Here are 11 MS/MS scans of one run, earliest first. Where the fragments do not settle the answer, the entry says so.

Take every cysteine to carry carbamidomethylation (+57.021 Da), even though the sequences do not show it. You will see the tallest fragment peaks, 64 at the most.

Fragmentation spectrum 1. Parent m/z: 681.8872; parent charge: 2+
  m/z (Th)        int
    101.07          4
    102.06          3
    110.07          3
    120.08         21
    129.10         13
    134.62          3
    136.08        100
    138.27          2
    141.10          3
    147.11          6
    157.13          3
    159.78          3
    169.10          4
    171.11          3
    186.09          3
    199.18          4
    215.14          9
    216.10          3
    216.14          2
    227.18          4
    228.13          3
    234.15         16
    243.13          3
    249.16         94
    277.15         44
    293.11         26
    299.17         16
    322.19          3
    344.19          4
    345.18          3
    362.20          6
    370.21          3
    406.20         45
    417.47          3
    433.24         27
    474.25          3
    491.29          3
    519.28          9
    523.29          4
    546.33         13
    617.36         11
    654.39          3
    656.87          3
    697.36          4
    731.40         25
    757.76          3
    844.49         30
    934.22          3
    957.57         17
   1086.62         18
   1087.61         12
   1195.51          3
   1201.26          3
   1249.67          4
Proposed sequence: IYEILNAIAQSK [99%]
Monoisotopic mass: 1361.7555 Da; Intensity explained: 85%; Bond coverage: 10 of 11; Protein's organism: Helicobacter pylori; Precursor neutral mass: 1361.760 Da
Identified fragments: 147.11 = y1; 234.15 = y2; 362.20 = y3; 433.24 = y4; 546.33 = y5; 617.36 = y6; 731.40 = y7; 844.49 = y8; 957.57 = y9; 1086.62 = y10; 277.15 = b2; 406.20 = b3; 519.28 = b4; 129.10 = y1-18; 344.19 = y3-18; 345.18 = y3-17; 249.16 = a2; 491.29 = a4; 186.09 = int(NA); 199.18 = int(IL-28); 215.14 = int(EI-28); 216.10 = int(QS); 227.18 = int(IL); 228.13 = int(LN); 243.13 = int(EI); 293.11 = int(YE); 299.17 = int(LNA); 370.21 = int(NAIA); 101.07 = imm Q; 102.06 = imm E; 136.08 = imm Y

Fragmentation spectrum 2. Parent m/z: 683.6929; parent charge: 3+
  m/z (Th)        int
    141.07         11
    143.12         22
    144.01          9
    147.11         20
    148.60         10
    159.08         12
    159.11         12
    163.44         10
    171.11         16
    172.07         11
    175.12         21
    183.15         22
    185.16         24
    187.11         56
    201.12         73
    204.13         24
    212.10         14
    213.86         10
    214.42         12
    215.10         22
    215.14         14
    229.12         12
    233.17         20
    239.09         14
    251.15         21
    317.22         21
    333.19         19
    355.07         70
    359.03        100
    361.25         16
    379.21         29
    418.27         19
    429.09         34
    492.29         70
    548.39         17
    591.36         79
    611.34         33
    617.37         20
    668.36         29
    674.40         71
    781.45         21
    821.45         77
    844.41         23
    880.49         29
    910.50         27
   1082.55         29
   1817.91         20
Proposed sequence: GHLALVTEFGNGELSYTLK [90%]
Monoisotopic mass: 2048.0579 Da; Intensity explained: 31%; Bond coverage: 8 of 18; Protein's organism: Helicobacter pylori; Precursor neutral mass: 2048.057 Da
Identified fragments: 147.11 = y1; 361.25 = y3; 611.34 = y5; 910.50 = y8; 379.21 = b4; 492.29 = b5; 591.36 = b6; 821.45 = b8; 674.40 = b7-18

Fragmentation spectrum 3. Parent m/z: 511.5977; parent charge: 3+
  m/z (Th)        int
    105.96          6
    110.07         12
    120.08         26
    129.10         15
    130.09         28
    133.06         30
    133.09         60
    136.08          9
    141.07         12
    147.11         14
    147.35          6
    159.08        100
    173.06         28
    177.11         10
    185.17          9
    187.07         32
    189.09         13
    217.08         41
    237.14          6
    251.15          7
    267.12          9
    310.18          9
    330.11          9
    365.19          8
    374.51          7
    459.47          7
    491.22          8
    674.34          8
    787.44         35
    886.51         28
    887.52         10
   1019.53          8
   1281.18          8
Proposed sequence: DAMSEIVLNHLYK [90%]
Monoisotopic mass: 1531.7705 Da; Intensity explained: 57%; Bond coverage: 5 of 12; Protein's organism: Helicobacter pylori; Precursor neutral mass: 1531.771 Da
Identified fragments: 147.11 = y1; 310.18 = y2; 787.44 = y6; 886.51 = y7; 187.07 = b2; 129.10 = y1-18; 130.09 = y1-17; 159.08 = a2; 189.09 = int(SE-28); 217.08 = int(SE); 251.15 = int(HL); 365.19 = int(LNH); 110.07 = imm H; 136.08 = imm Y

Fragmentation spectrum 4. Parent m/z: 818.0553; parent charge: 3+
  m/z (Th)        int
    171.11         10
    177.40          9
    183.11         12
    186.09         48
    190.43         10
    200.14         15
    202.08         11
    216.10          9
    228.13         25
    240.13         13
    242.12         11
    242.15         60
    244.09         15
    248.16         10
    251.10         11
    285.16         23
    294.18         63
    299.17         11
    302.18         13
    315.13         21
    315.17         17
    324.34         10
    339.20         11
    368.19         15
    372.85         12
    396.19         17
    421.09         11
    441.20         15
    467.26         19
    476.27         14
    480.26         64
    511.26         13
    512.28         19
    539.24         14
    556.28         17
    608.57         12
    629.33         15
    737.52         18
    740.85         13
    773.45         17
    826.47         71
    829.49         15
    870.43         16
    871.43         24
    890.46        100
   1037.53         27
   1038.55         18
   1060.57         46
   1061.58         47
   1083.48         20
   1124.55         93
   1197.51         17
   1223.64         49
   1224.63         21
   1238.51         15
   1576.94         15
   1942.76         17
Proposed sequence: IQGEQISNIGSQDMNEEVWFK [90%]
Monoisotopic mass: 2451.1376 Da; Intensity explained: 19%; Bond coverage: 7 of 20; Protein's organism: Helicobacter pylori; Precursor neutral mass: 2451.144 Da
Identified fragments: 294.18 = y2; 480.26 = y3; 1197.51 = y9; 242.15 = b2; 299.17 = b3; 556.28 = b5; 870.43 = b8; 539.24 = b5-17
Likely also present: GGIGQVSFPM(ox)VADITK, charge 2, m/z 818.42; its peaks: 228.13 = b3; 248.16 = y2; 285.16 = b4; 476.27 = y4; 512.28 = b6; 890.46 = y8

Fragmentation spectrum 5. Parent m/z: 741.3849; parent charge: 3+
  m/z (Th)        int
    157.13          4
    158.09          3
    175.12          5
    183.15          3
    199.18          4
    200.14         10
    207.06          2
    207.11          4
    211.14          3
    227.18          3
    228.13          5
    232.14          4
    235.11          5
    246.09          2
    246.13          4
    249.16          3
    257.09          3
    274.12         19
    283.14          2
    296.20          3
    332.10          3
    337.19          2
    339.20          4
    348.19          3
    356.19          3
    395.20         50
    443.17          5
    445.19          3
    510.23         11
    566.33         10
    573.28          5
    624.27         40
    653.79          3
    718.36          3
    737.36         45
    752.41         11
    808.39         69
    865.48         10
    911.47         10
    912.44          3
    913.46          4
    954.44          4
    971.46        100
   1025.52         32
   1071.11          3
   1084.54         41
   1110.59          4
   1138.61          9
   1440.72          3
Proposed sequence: ICGNKPLGANILYAINDYGR [99%]
Monoisotopic mass: 2221.1314 Da; Intensity explained: 88%; Bond coverage: 14 of 19; Precursor neutral mass: 2221.133 Da
Identified fragments: 175.12 = y1; 232.14 = y2; 395.20 = y3; 510.23 = y4; 624.27 = y5; 737.36 = y6; 808.39 = y7; 971.46 = y8; 1084.54 = y9; 274.12 = b2; 445.19 = b4; 573.28 = b5; 911.47 = b9; 1025.52 = b10; 1138.61 = b11; 158.09 = y1-17; 954.44 = y8-17; 246.13 = a2; 183.15 = int(PL-28); 199.18 = int(IL-28); 200.14 = int(NI-28); 207.11 = int(YA-28); 211.14 = int(PL); 227.18 = int(IL); 228.13 = int(NI); 235.11 = int(YA); 332.10 = int(CGN); 339.20 = int(PLGA); 348.19 = int(LYA); 356.19 = int(LGAN); 566.33 = int(PLGANI)

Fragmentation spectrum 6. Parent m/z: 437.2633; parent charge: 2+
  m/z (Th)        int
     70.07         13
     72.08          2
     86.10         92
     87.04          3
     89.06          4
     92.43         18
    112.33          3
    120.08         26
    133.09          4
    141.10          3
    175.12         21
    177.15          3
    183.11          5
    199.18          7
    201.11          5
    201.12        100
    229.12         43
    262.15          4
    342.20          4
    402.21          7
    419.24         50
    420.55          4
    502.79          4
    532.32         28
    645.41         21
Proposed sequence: DLLLPFR [90%]
Monoisotopic mass: 872.5120 Da; Intensity explained: 85%; Bond coverage: 4 of 6; Precursor neutral mass: 872.512 Da
Identified fragments: 175.12 = y1; 419.24 = y3; 532.32 = y4; 645.41 = y5; 229.12 = b2; 342.20 = b3; 402.21 = y3-17; 201.12 = a2; 70.07 = imm P; 86.10 = imm L/I; 120.08 = imm F

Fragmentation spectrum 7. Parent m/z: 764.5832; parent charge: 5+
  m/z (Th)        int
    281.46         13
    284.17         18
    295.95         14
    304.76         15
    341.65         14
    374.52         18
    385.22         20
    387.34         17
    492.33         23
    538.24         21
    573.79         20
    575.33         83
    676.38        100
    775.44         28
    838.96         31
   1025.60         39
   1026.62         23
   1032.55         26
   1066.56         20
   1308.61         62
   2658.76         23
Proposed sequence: KLIHPNDDVNMSQSSNDTFPTAMHIVSVLEITHK [60%]; alternatively another sequence or form [40%]
Precursor neutral mass: 3817.880 Da
Identified fragments: 284.17 = y2; 385.22 = y3; 1025.60 = y9; 492.33 = b4; 1032.55 = b9; 573.79 = b10(2+); 538.24 = int(PTAMH)

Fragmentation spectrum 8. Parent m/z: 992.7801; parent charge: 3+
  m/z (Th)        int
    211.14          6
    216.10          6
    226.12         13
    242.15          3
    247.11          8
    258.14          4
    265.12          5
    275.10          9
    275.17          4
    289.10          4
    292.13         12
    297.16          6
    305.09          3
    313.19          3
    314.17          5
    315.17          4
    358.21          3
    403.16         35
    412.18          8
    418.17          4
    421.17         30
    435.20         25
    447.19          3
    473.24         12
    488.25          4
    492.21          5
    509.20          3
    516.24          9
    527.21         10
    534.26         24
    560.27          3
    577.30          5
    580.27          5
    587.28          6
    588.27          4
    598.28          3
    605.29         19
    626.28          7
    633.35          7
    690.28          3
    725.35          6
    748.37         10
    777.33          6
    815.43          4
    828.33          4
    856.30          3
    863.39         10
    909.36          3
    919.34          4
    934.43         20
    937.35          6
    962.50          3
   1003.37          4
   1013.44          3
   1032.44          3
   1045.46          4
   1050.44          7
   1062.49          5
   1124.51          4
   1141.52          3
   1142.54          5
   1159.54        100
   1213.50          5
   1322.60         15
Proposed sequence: EYQIAPIFDCGSCLYPQADDVVCQK [99%]
Monoisotopic mass: 2975.3140 Da; Intensity explained: 76%; Bond coverage: 12 of 24; Protein's organism: Helicobacter pylori; Precursor neutral mass: 2975.318 Da
Identified fragments: 275.17 = y2; 435.20 = y3; 748.37 = y6; 863.39 = y7; 934.43 = y8; 1062.49 = y9; 1159.54 = y10; 580.27 = y10(2+); 1322.60 = y11; 421.17 = b3; 605.29 = b5; 815.43 = b7; 962.50 = b8; 258.14 = y2-17; 418.17 = y3-17; 1045.46 = y9-17; 1141.52 = y10-18; 275.10 = b2-18; 403.16 = b3-18; 516.24 = b4-18; 587.28 = b5-18; 588.27 = b5-17; 265.12 = a2; 577.30 = a5; 211.14 = int(PI); 226.12 = int(PQ); 242.15 = int(QI); 289.10 = int(CQ); 292.13 = int(YQ); 297.16 = int(PQA); 305.09 = int(CGS); 313.19 = int(QIA); 314.17 = int(DVV); 358.21 = int(PIF); 412.18 = int(PQAD); 473.24 = int(PIFD); 527.21 = int(PQADD); 626.28 = int(PQADDV)

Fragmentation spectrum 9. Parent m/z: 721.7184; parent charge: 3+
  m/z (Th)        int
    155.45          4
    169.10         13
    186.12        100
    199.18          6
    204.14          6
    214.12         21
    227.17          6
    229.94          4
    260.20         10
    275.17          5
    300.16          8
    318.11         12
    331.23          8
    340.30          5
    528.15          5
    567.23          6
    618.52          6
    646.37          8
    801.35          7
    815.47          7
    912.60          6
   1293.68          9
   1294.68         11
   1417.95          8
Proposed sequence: NVMGELLIKDDAFASEVALK [90%]
Monoisotopic mass: 2162.1293 Da; Intensity explained: 71%; Bond coverage: 5 of 19; Precursor neutral mass: 2162.133 Da
Identified fragments: 260.20 = y2; 331.23 = y3; 646.37 = y6; 1293.68 = y12; 214.12 = b2; 186.12 = a2; 199.18 = int(LL-28); 227.17 = int(LL); 300.16 = int(GEL); 318.11 = int(MGE); 1294.68 = y12+i

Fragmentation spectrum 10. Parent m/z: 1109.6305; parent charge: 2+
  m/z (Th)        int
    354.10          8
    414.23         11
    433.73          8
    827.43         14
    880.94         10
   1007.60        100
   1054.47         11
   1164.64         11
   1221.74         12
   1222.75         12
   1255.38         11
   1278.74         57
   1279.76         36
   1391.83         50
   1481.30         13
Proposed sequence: AGITAVENALGITPPLNAQLVR [60%]; alternatively another sequence or form [40%]
Precursor neutral mass: 2217.246 Da
Identified fragments: 1007.60 = y9; 1221.74 = y11; 1278.74 = y12; 1391.83 = y13; 414.23 = b5; 827.43 = b9

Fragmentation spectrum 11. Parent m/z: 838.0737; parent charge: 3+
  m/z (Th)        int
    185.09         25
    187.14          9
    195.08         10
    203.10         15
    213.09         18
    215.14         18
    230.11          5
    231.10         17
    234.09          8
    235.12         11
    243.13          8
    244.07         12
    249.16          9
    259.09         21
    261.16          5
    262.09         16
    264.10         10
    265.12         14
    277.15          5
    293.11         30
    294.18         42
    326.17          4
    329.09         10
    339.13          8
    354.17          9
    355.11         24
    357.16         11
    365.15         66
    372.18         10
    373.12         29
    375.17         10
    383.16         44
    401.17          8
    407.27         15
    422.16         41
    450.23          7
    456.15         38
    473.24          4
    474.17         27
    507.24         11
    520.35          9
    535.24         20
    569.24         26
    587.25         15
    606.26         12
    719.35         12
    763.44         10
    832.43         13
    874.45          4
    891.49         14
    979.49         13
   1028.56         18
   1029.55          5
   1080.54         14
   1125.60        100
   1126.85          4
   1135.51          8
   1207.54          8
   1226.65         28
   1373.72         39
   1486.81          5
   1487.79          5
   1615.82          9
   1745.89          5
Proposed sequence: ETCTLYEEIFTPHQNELLFK [99%]
Monoisotopic mass: 2511.1992 Da; Intensity explained: 50%; Bond coverage: 11 of 19; Protein's organism: Helicobacter pylori; Precursor neutral mass: 2511.199 Da
Identified fragments: 294.18 = y2; 407.27 = y3; 520.35 = y4; 763.44 = y6; 891.49 = y7; 1028.56 = y8; 1125.60 = y9; 1226.65 = y10; 1373.72 = y11; 1486.81 = y12; 231.10 = b2; 277.15 = y2-17; 213.09 = b2-18; 373.12 = b3-18; 474.17 = b4-18; 587.25 = b5-18; 203.10 = a2; 354.17 = int(EEI-18); 357.16 = int(CTL-18); 372.18 = int(EEI); 375.17 = int(CTL); 422.16 = int(YEE); 507.24 = int(TLYE); 535.24 = int(LYEE); 606.26 = int(PHQNE); 719.35 = int(PHQNEL)

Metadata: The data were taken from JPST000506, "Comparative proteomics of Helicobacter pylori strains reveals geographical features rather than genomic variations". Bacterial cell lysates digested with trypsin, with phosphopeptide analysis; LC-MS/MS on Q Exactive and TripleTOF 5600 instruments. Sample conditions: organism: Helicobacter pylori. The proteins had been digested by trypsin.